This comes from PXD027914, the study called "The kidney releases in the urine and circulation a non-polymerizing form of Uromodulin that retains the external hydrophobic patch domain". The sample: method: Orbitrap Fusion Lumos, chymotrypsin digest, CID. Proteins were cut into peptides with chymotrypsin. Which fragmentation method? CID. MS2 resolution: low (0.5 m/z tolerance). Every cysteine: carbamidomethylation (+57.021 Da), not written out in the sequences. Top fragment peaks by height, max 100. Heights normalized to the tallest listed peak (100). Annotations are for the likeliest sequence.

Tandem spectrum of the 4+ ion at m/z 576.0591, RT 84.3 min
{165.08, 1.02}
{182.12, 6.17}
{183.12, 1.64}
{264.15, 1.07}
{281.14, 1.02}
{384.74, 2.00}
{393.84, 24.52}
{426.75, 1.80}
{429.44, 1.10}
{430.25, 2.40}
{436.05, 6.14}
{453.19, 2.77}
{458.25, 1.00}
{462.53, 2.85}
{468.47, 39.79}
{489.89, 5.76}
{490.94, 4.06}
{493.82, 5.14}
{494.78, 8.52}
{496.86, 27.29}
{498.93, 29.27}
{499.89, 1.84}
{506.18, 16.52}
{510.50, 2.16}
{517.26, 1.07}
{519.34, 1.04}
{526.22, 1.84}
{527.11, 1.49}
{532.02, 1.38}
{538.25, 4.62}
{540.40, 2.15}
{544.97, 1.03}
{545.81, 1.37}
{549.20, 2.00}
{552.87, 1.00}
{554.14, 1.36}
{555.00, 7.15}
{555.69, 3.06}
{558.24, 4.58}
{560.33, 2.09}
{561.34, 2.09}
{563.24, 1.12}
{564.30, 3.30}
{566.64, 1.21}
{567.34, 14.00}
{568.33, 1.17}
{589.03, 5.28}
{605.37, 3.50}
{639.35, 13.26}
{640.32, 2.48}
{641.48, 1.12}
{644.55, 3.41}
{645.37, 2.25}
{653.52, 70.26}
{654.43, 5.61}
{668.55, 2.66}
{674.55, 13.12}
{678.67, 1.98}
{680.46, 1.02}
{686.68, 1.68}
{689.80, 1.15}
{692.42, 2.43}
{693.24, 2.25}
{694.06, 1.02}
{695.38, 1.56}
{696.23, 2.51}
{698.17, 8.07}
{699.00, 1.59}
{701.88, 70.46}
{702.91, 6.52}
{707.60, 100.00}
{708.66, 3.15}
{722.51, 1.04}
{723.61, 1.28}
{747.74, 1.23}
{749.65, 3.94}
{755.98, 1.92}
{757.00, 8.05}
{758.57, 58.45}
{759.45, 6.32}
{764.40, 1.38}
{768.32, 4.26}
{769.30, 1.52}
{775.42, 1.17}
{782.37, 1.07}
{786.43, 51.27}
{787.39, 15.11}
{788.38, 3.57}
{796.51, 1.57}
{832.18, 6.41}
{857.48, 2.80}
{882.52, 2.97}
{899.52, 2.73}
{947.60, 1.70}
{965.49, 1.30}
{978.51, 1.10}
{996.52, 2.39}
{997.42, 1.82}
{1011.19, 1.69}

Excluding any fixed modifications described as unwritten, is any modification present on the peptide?
No, there is none to report.

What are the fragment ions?
ion	m/z
y1 +Y	182.12
y4 +KEV	538.25
y5 +T	639.35
y6 +F	786.43
y6(2+)	393.84
y7 +I	899.52
y8 +P	996.52
y8(2+)	498.93
b4	468.47
b5 +H	605.37
b11(2+)	653.52
b12(2+) +P	701.88
b13(2+) +I	758.57
b13(3+)	506.18
b14(2+) +F	832.18
b17(3+) +TKE	674.55
b18(3+) +V	707.60
y6-H2O	768.32
y5 iso1	640.32
y6-H2O iso1	769.30
y6 iso1	787.39
y8 iso1	997.42

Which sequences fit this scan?
IIKIHDINDNEPIFTKEVY 0.99

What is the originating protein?
Cadherin-6 (CDH6, P55285), residues 146 to 164.

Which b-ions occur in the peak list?
b4, b5, b11, b12, b13, b14, b17 and b18.

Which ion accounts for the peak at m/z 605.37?
m/z 605.37: b5, the first 5 residues (IIKIH), charge 1+.